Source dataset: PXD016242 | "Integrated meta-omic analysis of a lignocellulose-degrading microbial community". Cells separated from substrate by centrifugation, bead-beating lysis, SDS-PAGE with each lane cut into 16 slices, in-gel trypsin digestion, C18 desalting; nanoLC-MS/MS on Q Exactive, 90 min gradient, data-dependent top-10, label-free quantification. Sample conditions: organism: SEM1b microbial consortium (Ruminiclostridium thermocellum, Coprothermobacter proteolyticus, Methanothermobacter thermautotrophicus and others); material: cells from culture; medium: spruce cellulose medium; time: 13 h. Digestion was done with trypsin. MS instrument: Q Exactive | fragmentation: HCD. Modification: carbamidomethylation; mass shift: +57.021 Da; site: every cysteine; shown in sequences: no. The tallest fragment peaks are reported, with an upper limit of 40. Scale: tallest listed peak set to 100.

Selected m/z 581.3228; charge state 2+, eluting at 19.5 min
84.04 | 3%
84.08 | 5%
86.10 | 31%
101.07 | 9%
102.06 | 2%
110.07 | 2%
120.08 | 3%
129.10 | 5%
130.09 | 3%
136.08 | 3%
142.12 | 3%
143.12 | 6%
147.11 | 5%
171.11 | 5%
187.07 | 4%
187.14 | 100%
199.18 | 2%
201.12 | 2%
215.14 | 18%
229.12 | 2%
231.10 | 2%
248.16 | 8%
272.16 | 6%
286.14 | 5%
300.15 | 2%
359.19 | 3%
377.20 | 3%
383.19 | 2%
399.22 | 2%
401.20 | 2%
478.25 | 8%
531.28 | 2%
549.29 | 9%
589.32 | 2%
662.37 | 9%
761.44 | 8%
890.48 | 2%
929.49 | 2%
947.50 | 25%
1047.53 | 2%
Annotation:
* 187.14 = a2
* 86.10 = immonium L/I
* 947.50 = y9
* 215.14 = b2
* 549.29 = y5
* 662.37 = y6
* 761.44 = y7
* 248.16 = y2
* 478.25 = y4
* 143.12 = int(LG-CO)
* 272.16 = b3
* 147.11 = y1
* 129.10 = y1-H2O
* 84.08 = immonium K-NH3
* 286.14 = int(GEV)
* 171.11 = int(LG)
* 187.07 = int(GE)
* 130.09 = y1-NH3
* 359.19 = y3-H2O
* 84.04 = immonium E-H2O
* 377.20 = y3
* 201.12 = int(EV-CO)
* 300.15 = int(LGE)
* 401.20 = b4
* 929.49 = y9-H2O
* 229.12 = int(EV)
* 890.48 = y8
* 102.06 = immonium E
* 399.22 = int(LGEV)
* 531.28 = y5-H2O
* 231.10 = int(TE)
* 383.19 = b4-H2O
Call: TLGEVLATETK
Certainty: near certain, 99%
Modifications: none | Elemental formula: C50H88N12O19 | Precursor mass error: +1.9 ppm | Intensity explained: 93% | Bond coverage: 9 of 10 | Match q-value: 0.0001 | From protein: Large ribosomal subunit protein uL3 (rpl3, O26110) | Protein's organism: Methanothermobacter thermautotrophicus | Precursor neutral mass: 1160.631 Da | Order not fixed by the main ion series: T1-L2